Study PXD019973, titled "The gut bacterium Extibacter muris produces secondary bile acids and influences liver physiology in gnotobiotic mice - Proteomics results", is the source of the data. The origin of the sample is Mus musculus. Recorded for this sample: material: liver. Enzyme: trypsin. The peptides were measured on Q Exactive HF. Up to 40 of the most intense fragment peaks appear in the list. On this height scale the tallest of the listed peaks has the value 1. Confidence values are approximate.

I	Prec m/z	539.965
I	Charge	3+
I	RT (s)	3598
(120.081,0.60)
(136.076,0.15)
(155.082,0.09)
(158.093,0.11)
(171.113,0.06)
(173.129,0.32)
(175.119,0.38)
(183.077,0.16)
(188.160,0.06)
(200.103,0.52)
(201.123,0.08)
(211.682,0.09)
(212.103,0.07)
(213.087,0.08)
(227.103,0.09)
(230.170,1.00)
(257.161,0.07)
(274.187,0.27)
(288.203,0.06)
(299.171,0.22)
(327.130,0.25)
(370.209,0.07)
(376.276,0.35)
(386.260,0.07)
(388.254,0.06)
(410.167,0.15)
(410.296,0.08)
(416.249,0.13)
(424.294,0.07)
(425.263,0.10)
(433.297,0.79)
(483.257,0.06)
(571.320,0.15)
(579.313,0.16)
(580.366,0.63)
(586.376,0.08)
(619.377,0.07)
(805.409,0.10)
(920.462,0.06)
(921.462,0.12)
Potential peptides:
1) AQVAQPGGDTIFGK[+229.1629]: 0.90
Modified residues: a TMT 6/10/11-plex tag on K14; Elemental formula: C69[13C]4H117N18[15N]O22; Calculated monoisotopic mass: 1616.8725 Da; Backbone bonds with an ion: 6 of 13; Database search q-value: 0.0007; Protein's organism: Mus musculus; Neutral mass: 1616.873 Da; Residues whose order the peaks leave open: A1-Q2, Q5-I11
Annotated peaks:
| m/z | ion |
|---|---|
| 230.170 | cleaved tag |
| 433.297 | y2 |
| 580.366 | y3 |
| 120.081 | immonium F |
| 200.103 | b2 |
| 376.276 | y1 |
| 327.130 | int. PGGD |
| 299.171 | b3 |
| 183.077 | b2-NH3 |
| 155.082 | int. PG |
| 212.103 | int. PGG |
| 370.209 | b4 |
| 171.113 | int. VA |